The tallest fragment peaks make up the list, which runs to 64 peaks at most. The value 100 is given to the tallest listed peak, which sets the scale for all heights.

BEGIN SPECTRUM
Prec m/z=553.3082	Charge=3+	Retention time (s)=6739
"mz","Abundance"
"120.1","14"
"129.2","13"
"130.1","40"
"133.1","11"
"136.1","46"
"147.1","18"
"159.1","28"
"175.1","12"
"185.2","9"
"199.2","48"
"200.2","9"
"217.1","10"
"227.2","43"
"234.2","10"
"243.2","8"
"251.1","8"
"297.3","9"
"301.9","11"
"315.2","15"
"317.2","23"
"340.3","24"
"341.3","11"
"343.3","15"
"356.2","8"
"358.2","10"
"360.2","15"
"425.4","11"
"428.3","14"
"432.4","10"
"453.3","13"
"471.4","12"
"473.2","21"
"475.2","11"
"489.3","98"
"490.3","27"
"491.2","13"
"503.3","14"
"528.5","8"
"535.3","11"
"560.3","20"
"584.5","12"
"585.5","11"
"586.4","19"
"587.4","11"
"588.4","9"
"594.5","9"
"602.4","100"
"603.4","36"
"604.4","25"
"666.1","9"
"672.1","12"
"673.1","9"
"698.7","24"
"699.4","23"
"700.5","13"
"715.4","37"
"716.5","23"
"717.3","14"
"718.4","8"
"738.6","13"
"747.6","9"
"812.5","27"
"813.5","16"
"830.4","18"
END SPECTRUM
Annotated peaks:
y(1) +K 147.1
y(3) +GI 317.2
y(4) +D 432.4
y(5) +G 489.3
y(6) +I 602.4
y(7) +L 715.4
y(7)++ 358.2
b(2) +IL 227.2
b(3) +L 340.3
b(4) +I 453.3
b(7) +EDD 812.5
y(1)-NH3 130.1
y(2)-NH3 243.2
a(2) 199.2
a(4) 425.4
y(5) isotope 490.3
b(7) isotope 813.5
Sequence: ILLIEDDMLIGDGIK
Match confidence: firm
Modified residues: none
Elemental formula: C74H128N16O24S
Intensity explained: 45%

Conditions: Digestion protease: trypsin. Tandem mass spectra were obtained on Orbitrap Fusion by means of HCD fragmentation. The fragment scans are low resolution (about ±0.5 m/z).